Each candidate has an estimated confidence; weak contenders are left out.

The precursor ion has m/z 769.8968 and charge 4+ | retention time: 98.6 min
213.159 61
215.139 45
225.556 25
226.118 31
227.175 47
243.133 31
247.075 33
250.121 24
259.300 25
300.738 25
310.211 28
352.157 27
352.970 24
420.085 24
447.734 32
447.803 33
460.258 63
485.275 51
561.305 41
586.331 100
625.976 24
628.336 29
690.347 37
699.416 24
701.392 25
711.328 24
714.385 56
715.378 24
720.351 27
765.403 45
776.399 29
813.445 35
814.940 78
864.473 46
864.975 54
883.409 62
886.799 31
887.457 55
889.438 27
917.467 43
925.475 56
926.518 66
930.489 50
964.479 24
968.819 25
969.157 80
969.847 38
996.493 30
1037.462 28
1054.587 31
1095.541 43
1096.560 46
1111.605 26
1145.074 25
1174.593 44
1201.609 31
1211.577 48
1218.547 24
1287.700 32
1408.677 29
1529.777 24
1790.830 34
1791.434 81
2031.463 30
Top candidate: ATMDAGKLVSDEMVVELIEKNLETPLCK
Probability correct: 0.99
PTMs: none
Theoretical neutral mass: 3075.5542 Da
Precursor mass error: +1.3 ppm
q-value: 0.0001
Protein match: Adenylate kinase 2, mitochondrial (AK2, P54819)
Location: 66-93
Order not shown by the fragments: A1-T2, M3-D4, A5-K7, S10-E12, E16-L17, E19-K20, N21-L22, P25-L26, C27-K28
What each peak is: y_2 at 250.121, y_4 at 460.258, y_5 at 561.305, y_6 at 690.347, y_8 at 917.467, y_10 at 1174.593, y_11 at 1287.700, y_13 at 1529.777, y_13++ at 765.403, y_14++ at 814.940, y_15++ at 864.473, y_19++ at 1095.541, y_20++ at 1145.074, y_21++ at 1201.609, y_24+++ at 886.799, y_26+++ at 968.819, b_9 at 887.457, b_12 at 1218.547, y_15++ 13C at 864.975, y_26+++ 13C at 969.157

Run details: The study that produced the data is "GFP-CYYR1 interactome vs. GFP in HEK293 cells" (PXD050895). Taxon: Homo sapiens. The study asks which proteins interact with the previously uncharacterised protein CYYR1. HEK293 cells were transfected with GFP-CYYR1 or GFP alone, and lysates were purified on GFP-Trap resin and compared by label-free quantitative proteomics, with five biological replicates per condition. Experimental condition: strain: HEK293; material: cell lysate; extract: GFP-Trap affinity pull-down. The proteins had been digested by trypsin. Instrument: Q Exactive HF-X (fragmentation by HCD).